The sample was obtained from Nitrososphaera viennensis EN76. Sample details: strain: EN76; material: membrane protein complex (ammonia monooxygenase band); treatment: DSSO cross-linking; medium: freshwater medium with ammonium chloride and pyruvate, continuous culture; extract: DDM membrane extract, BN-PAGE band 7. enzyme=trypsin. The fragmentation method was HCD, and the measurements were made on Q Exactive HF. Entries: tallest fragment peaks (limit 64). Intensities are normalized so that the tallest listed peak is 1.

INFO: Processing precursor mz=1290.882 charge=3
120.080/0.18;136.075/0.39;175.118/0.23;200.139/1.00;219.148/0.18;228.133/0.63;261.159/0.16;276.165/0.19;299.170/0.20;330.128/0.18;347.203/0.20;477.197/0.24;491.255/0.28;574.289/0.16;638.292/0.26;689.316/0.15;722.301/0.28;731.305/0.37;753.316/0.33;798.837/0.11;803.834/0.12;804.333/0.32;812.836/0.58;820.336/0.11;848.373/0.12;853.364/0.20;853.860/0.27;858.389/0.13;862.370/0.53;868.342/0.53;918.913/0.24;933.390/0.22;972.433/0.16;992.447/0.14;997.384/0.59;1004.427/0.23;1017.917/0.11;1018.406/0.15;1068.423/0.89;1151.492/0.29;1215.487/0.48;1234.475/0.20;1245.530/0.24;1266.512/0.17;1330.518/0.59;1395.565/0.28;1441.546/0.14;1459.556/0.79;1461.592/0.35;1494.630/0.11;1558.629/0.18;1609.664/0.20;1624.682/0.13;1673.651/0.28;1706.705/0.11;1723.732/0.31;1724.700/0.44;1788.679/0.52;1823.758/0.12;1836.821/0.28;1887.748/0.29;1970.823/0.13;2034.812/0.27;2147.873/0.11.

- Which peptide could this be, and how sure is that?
  NIADSKNDNGTDSEYVIFVDDVEDFAEDDM(ox)GSATR [very strong, 99%]

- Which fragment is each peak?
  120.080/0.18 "immonium F";136.075/0.39 "immonium Y";175.118/0.23 "y1";200.139/1.00 "a2";219.148/0.18 "unknown";228.133/0.63 "b2";261.159/0.16 "internal IF";276.165/0.19 "y2";299.170/0.20 "b3";330.128/0.18 "internal VDD";347.203/0.20 "y3";477.197/0.24 "internal FVDD";491.255/0.28 "y5";574.289/0.16 "y6-CH4SO";638.292/0.26 "y6";689.316/0.15 "y7-CH4SO";722.301/0.28 "b14-H2O^2";731.305/0.37 "b14^2";753.316/0.33 "y7";798.837/0.11 "unknown";803.834/0.12 "b15-H2O^2";804.333/0.32 "unknown";812.836/0.58 "b15^2";820.336/0.11 "unknown";848.373/0.12 "unknown";853.364/0.20 "b16-H2O^2";853.860/0.27 "b16-NH3^2";858.389/0.13 "b8";862.370/0.53 "b16^2";868.342/0.53 "y8";918.913/0.24 "b17^2";933.390/0.22 "y9-CH4SO";972.433/0.16 "b9";992.447/0.14 "b18^2";997.384/0.59 "y9";1004.427/0.23 "y10-CH4SO";1017.917/0.11 "y18^2";1018.406/0.15 "unknown";1068.423/0.89 "y10";1151.492/0.29 "y11-CH4SO";1215.487/0.48 "y11";1234.475/0.20 "unknown";1245.530/0.24 "b12";1266.512/0.17 "y12-CH4SO";1330.518/0.59 "y12";1395.565/0.28 "y13-CH4SO";1441.546/0.14 "y13-H2O";1459.556/0.79 "y13";1461.592/0.35 "b14";1494.630/0.11 "y14-CH4SO";1558.629/0.18 "y14";1609.664/0.20 "y15-CH4SO";1624.682/0.13 "unknown";1673.651/0.28 "y15";1706.705/0.11 "b16-NH3";1723.732/0.31 "b16";1724.700/0.44 "unknown";1788.679/0.52 "y16";1823.758/0.12 "y17-CH4SO";1836.821/0.28 "b17";1887.748/0.29 "y17";1970.823/0.13 "y18-CH4SO";2034.812/0.27 "y18";2147.873/0.11 "unknown".

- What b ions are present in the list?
  b2, b3, b8, b9, b12, b14, b15, b16, b17 and b18.

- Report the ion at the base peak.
  Peak m/z 200.139 -> a2: the first 2 residues (NI), charge 1+, minus CO.

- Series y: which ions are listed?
  y1, y2, y3, y5, y6, y7, y8, y9, y10, y11, y12, y13, y14, y15, y16, y17 and y18.